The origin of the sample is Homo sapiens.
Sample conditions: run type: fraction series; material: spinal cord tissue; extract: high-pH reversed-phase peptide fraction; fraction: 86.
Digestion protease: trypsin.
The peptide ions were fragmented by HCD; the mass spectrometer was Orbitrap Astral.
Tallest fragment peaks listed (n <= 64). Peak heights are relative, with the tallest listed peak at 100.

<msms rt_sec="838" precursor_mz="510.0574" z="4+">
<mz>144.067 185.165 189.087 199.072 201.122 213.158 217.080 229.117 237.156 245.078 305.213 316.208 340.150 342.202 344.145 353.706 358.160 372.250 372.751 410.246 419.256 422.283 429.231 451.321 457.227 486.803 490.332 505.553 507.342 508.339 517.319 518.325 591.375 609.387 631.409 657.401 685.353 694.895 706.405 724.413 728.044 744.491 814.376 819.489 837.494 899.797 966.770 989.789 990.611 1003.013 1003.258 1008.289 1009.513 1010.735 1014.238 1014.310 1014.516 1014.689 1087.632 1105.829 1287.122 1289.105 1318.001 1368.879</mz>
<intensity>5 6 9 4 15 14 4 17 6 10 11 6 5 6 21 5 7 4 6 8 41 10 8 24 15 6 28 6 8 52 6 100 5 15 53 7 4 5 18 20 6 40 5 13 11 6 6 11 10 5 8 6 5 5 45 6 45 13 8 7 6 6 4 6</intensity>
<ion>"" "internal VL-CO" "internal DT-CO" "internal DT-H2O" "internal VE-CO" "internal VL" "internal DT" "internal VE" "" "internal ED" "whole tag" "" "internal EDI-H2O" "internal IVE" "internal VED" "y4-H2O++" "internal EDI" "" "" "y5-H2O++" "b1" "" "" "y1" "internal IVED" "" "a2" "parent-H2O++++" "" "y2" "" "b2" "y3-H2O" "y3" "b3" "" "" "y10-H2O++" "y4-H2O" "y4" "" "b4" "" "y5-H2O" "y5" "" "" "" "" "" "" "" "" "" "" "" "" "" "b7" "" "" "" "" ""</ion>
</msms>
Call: (+304.21)-NVLIVEDIIDTGK(+304.21), probability 0.99
Modifications: a TMTpro tag on the N-terminus and a TMTpro tag on K13
Chemical formula: C79[13C]14H159N17[15N]4O28
Theoretical neutral mass: 2036.2015 Da
Error: -0.5 ppm
Matched intensity: 68%
Bonds covered: 10 of 12
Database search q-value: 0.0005